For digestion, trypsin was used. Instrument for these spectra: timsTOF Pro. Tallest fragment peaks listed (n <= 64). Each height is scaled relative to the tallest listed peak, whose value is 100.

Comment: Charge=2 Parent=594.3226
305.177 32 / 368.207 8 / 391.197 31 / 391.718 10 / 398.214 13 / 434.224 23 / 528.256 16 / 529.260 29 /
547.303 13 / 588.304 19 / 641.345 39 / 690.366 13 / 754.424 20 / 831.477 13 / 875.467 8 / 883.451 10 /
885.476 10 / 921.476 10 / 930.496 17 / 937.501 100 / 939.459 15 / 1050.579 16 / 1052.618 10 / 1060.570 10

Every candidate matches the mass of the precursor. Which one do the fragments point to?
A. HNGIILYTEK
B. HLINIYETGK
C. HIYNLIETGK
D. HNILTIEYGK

C = HIYNLIETGK. How many b and y ions match? 1 for A, 6 for B, 9 for C and 1 for D.

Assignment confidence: firm
Assigned peaks: 305.177 y3, 391.197 internal IYN, 434.224 y4, 528.256 b4, 547.303 y5, 641.345 b5, 754.424 b6, 883.451 b7, 937.501 y8, 1050.579 y9